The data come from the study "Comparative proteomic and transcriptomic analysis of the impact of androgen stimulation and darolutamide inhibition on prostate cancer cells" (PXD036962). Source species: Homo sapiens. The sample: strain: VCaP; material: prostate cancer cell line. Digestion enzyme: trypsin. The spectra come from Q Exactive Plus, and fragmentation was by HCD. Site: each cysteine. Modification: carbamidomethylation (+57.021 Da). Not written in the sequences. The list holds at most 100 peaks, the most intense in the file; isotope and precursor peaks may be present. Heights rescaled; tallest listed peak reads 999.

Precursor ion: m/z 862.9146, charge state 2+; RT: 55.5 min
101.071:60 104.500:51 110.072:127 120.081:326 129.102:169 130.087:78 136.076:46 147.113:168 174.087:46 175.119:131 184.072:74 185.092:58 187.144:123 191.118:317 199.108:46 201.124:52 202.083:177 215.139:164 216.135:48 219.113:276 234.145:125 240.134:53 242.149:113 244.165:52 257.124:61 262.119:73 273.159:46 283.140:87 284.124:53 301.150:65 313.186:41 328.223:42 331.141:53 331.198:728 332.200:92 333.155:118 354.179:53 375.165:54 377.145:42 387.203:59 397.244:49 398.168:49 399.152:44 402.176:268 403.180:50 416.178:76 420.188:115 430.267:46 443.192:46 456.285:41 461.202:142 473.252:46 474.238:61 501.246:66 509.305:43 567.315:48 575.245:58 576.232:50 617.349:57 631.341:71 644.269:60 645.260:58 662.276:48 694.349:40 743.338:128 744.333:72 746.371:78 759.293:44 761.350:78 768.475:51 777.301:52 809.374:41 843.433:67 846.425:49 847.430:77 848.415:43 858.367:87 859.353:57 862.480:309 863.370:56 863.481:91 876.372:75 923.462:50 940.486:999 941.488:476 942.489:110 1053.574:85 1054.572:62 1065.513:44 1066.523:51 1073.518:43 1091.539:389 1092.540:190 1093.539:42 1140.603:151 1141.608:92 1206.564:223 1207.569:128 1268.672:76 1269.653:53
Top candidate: AFNSVDPTFDNSVPSK 0.99
Chemical formula: C76H113N19O27
Calculated monoisotopic mass: 1723.8053 Da
Share of listed intensity explained: 43%
Backbone bonds with an ion: 11 of 15
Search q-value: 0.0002
Organism: Homo sapiens
Observed mass: 1723.815 Da
Fragment matches: 120.081 = imm(F), 129.102 = y1-18, 130.087 = y1-17, 147.113 = y1, 191.118 = a2, 216.135 = y2-18, 219.113 = b2, 234.145 = y2, 283.140 = int. NSV-18, 301.150 = int. NSV, 313.186 = y3-18, 331.198 = y3, 332.200 = y3 M+1, 333.155 = b3, 377.145 = int. FDN, 402.176 = b4-18, 403.180 = b4-18 M+1, 416.178 = int. NSVD, 420.188 = b4, 430.267 = y4, 461.202 = int. DPTF, 501.246 = b5-18, 575.245 = int. PTFDN, 631.341 = y6, 662.276 = int. PTFDNS, 746.371 = y7, 1073.518 = y10-18, 1091.539 = y10, 1092.540 = y10 M+1, 1093.539 = y10 M+2, 1206.564 = y11, 1207.569 = y11 M+1
Further peaks fit a co-eluting peptide: TLLQQSLPPESQQVR, 2+, precursor 862.47. Ions: 175.119 = y1, 215.139 = b2, 328.223 = b3, 456.285 = b4, 843.433 = y7, 940.486 = y8, 1053.574 = y9, 1140.603 = y10